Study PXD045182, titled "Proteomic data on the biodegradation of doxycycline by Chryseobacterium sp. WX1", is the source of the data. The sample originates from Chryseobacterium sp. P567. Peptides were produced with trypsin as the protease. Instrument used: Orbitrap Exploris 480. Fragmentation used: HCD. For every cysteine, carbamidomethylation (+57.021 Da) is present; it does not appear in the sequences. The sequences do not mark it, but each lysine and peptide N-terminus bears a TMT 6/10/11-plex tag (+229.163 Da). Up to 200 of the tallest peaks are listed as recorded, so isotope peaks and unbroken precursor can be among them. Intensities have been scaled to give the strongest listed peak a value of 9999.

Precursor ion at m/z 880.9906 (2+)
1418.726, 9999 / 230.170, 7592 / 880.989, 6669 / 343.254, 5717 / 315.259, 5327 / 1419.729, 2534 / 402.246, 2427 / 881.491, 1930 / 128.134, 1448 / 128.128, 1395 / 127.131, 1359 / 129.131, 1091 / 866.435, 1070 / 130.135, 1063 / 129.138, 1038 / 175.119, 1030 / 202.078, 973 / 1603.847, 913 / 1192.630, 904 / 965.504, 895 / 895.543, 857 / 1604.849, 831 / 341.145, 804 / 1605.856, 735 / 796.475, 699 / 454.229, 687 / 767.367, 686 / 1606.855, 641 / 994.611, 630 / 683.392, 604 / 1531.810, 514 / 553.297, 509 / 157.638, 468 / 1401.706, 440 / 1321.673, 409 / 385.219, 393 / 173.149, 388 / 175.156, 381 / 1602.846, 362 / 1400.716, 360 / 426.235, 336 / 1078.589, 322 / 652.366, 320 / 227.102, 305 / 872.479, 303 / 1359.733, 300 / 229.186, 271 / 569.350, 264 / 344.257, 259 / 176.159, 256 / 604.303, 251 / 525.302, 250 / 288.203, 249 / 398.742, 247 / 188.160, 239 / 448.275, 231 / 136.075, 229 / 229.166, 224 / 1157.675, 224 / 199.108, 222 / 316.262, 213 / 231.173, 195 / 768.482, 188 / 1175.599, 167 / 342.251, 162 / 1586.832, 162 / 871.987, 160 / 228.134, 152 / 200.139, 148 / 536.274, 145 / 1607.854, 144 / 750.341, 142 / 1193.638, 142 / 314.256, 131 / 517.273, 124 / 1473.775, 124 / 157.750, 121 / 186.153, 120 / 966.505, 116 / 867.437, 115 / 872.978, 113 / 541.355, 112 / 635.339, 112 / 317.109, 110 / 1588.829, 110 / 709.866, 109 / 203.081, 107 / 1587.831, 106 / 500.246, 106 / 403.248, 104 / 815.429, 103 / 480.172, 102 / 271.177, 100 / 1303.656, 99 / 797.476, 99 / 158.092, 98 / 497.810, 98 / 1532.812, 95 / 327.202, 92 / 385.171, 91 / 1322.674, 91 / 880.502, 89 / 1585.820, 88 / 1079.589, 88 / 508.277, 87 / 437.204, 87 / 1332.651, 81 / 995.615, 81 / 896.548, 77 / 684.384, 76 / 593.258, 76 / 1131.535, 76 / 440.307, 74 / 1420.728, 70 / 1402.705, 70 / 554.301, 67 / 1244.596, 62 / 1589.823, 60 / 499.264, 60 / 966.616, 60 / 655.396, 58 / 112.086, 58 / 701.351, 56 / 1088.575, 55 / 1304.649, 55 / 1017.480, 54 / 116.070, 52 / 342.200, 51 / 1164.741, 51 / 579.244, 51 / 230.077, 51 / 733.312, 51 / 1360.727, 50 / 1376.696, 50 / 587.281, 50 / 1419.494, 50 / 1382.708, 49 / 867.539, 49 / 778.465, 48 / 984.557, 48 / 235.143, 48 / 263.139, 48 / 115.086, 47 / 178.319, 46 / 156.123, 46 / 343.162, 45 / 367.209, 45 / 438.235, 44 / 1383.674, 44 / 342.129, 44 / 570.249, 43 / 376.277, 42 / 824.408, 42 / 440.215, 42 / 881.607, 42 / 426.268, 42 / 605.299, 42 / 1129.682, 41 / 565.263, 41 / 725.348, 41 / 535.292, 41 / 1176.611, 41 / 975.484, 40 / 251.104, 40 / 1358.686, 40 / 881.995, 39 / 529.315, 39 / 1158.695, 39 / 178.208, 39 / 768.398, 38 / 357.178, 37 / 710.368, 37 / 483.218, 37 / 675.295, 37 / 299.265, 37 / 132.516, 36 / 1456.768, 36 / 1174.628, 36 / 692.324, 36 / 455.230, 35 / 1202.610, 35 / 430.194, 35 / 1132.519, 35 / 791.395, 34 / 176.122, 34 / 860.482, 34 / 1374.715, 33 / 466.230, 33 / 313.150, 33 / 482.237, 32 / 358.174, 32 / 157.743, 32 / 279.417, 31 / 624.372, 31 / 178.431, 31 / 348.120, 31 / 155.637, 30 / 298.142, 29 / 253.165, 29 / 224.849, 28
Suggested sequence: IPENLVVYSDNIR (almost certain, 99%)
PTMs: only the fixed ones
Calculated monoisotopic mass: 1759.9671 Da
Backbone bonds with an ion: 12 of 12
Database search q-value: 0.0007
Fragment matches: 175.12: y1; 288.20: y2; 402.25: y3; 517.27: y4; 604.30: y5; 767.37: y6; 866.44: y7; 965.50: y8; 1078.59: y9; 1192.63: y10; 1321.67: y11; 1418.73: y12; 709.87: y12++; 343.25: b1; 440.31: b2; 569.35: b3; 683.39: b4; 796.48: b5; 895.54: b6; 994.61: b7; 1157.68: b8; 1359.73: b10; 1473.78: b11; 158.09: y1-NH3; 271.18: y2-NH3; 385.22: y3-NH3; 499.26: y4-H2O; 500.25: y4-NH3; 587.28: y5-NH3; 750.34: y6-NH3; 1174.63: y10-H2O; 1175.60: y10-NH3; 1303.66: y11-H2O; 1400.72: y12-H2O; 1401.71: y12-NH3; 701.35: y12-NH3++; 778.47: b5-H2O; 315.26: a1; 541.36: a3; 655.40: a4; 768.48: a5; 966.62: a7; 1129.68: a8; 871.99: precursor-H2O++; 872.48: precursor-NH3++; 880.99: precursor++; 199.11: int(PE-CO); 200.14: int(NL-CO); 227.10: int(PE); 228.13: int(NL); 230.08: int(DN); 235.14: int(VY-CO); 251.10: int(YS); 263.14: int(VY); 317.11: int(SDN); 327.20: int(NLV); 341.15: int(PEN); 343.16: int(DNI); 357.18: int(ENL); 426.27: int(NLVV); 430.19: int(SDNI); 454.23: int(PENL); 480.17: int(YSDN); 553.30: int(PENLV); 652.37: int(PENLVV); 112.09: imm R-NH3; 136.08: imm Y; 230.17: cleaved tag; 127.13: reporter ion; 128.13: reporter ion; 128.13: reporter ion; 129.13: reporter ion; 129.14: reporter ion; 130.14: reporter ion; 176.12: y1 isotope; 231.17: cleaved tag isotope; 316.26: a1 isotope; 344.26: b1 isotope; 403.25: y3 isotope; 455.23: int(PENL) isotope; 554.30: int(PENLV) isotope; 710.37: y12++ isotope; 797.48: b5 isotope; 867.44: y7 isotope; 872.98: precursor-NH3++ isotope; 881.49: precursor++ isotope; 882.00: precursor++ 2nd isotope; 896.55: b6 isotope; 966.51: y8 isotope; 995.62: b7 isotope; 1079.59: y9 isotope; 1176.61: y10-NH3 isotope; 1193.64: y10 isotope; 1304.65: y11-H2O isotope; 1322.67: y11 isotope; 1360.73: b10 isotope; 1402.71: y12-NH3 isotope; 1419.73: y12 isotope; 1420.73: y12 2nd isotope